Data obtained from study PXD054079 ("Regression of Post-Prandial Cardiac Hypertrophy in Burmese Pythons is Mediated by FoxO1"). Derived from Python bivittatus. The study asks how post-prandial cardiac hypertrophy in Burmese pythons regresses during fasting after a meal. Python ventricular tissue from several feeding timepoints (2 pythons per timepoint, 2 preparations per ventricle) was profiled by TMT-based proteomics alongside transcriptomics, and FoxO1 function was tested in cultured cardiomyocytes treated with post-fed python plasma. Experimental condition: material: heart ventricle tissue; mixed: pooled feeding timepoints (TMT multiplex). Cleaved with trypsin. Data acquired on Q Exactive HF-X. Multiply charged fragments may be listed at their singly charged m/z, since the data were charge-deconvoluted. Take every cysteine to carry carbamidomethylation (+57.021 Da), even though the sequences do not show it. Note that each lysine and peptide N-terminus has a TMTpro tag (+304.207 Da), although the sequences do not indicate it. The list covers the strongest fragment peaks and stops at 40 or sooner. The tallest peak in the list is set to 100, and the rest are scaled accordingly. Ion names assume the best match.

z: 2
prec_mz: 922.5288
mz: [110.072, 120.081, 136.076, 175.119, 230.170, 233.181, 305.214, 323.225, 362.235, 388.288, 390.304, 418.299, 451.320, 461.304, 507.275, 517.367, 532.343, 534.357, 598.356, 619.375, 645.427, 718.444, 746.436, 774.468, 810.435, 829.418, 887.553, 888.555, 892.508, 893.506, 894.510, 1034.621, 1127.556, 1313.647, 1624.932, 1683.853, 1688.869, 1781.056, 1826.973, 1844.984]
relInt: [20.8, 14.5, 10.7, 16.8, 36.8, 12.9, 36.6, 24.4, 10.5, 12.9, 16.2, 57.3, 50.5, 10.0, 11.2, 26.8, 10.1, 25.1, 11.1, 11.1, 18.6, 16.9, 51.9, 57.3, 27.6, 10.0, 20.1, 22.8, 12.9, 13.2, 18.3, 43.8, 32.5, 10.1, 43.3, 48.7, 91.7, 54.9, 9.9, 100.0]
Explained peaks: {"y(1)": 451.320, "y(2)": 598.356, "y(4)": 810.435, "b(1)": 418.299, "b(2)": 517.367, "b(3)": 645.427, "b(4)": 774.468, "b(5)": 887.553, "b(6)": 1034.621, "y(2)-CH4SO": 534.357, "y(4)-CH4SO": 746.436, "y(5)-CH4SO": 893.506, "a(1)": 390.304, "imm(F)": 120.081, "intact tag": 305.214, "b(5) iso1": 888.555}
Potential peptides:
1) LVQEIFPDM[Oxidation]K, probability 99%
Mods: oxidation on M9 | Formula: C72[13C]14H140N14[15N]4O23S | Monoisotopic mass: 1843.0411 Da | Backbone bonds with an ion: 8 of 9 | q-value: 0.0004 | Species: Python bivittatus | Measured neutral mass: 1843.043 Da | Order taken from the database: P7-D8